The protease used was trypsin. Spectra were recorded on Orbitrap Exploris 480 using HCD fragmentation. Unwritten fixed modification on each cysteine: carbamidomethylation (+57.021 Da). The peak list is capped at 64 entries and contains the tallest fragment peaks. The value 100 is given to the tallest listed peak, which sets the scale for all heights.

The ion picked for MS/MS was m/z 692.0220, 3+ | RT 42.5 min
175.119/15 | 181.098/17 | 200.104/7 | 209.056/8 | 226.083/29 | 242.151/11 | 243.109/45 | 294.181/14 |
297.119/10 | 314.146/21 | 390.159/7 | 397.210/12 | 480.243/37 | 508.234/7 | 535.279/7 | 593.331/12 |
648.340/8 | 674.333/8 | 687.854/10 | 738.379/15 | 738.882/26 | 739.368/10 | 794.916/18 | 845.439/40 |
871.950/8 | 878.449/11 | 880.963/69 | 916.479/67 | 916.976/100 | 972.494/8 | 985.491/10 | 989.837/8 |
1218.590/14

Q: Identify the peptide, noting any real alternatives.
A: {"NQAATITRPQDETLTTSAR": "very high"}

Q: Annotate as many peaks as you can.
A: y1 175.119, y5 535.279, y8 878.449, y11 1218.590, y12^2+ 687.854, y13^2+ 738.379, y14^2+ 794.916, y15^2+ 845.439, y16^2+ 880.963, y17^2+ 916.479, b2 243.109, b3 314.146, y16-H2O^2+ 871.950, b2-NH3 226.083, b3-NH3 297.119, int QA 200.104, y13^2+ isotope 738.882, y17^2+ isotope 916.976

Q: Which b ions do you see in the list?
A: b2 and b3.

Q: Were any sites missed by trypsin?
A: Zero.

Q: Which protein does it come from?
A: Squalene-hopene cyclase (sqhC, Q1LFR1), residues 2 to 20.

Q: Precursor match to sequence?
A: The calculated m/z comes out at 692.0223, for an error of -0.4 ppm.